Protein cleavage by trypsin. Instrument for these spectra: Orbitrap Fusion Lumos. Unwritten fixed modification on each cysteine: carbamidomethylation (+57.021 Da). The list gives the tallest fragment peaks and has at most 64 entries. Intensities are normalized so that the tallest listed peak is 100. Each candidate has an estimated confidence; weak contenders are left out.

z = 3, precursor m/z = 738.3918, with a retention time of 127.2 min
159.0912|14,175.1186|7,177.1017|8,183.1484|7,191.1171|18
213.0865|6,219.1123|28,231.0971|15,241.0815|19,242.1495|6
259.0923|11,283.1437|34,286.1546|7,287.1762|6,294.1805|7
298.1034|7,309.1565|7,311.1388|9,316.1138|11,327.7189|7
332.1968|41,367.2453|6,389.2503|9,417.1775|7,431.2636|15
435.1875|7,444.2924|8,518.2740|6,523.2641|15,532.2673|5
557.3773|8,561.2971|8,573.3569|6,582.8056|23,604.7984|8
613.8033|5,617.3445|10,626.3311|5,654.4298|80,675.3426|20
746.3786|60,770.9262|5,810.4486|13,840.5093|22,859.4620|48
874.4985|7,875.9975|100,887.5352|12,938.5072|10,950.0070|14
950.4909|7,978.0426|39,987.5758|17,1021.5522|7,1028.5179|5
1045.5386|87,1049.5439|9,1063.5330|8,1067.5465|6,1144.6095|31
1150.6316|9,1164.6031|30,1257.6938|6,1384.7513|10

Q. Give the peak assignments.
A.
175.12  y(1)
444.29  y(4)
557.38  y(5)
654.43  y(6)
327.72  y(6) 2+
840.51  y(7)
987.58  y(8)
1150.63  y(9)
1384.75  y(11)
770.93  y(12) 2+
876.00  y(14) 2+
978.04  y(16) 2+
259.09  b(2)
316.11  b(3)
1063.53  b(9)
532.27  b(9) 2+
613.80  b(10) 2+
241.08  b(2)-H2O
298.10  b(3)-H2O
523.26  b(9)-H2O 2+
604.80  b(10)-H2O 2+
231.10  a(2)
283.14  internal YF-CO
311.14  internal YF
367.25  internal PIR
159.09  Imm-W

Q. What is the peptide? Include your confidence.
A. EEGFPIRPHYFWPLLVGR
Certainty: confident
Likely co-fragmented peptide: AFIVWLANGDTLR/2 at m/z 738.40, with b(2) 219.11, b(3) 332.20, y(3) 389.25, b(4) 431.26, y(5) 561.30, b(5) 617.34, y(6) 675.34, y(7) 746.38, y(8) 859.46, y(9) 1045.54, y(10) 1144.61, y(11) 1257.69